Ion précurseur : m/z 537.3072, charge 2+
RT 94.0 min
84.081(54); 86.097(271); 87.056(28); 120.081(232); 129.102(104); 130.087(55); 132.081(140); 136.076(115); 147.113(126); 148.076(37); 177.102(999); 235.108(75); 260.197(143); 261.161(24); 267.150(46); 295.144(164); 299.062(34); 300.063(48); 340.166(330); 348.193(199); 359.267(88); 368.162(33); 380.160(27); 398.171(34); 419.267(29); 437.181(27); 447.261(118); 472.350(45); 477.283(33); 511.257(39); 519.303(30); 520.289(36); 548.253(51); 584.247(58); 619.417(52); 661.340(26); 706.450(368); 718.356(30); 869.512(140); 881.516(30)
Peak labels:
147.11	y1
260.20	y2
359.27	y3
472.35	y4
619.42	y5
706.45	y6
869.51	y7
368.16	b2
129.10	y1-18
130.09	y1-17
437.18	b3-18
584.25	b4-18
177.10	a1
340.17	a2
235.11	int(SF)
261.16	int(FL)
348.19	int(SFL)
380.16	int(YSF-18)
398.17	int(YSF)
447.26	int(SFLV)
511.26	int(YSFL)
84.08	imm(K-17)
86.10	imm(L/I)
120.08	imm(F)
136.08	imm(Y)
Possible sequences: {"[+57.0215]-FYSFLVLK": 0.85}
Theoretical neutral mass: 1072.5957 Da; Error: +3.8 ppm; Intensity explained: 83%; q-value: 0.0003; Precursor neutral mass: 1072.600 Da

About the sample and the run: Derived from Homo sapiens. Protease for the digest: trypsin. MS/MS on Q Exactive HF, fragmentation by HCD.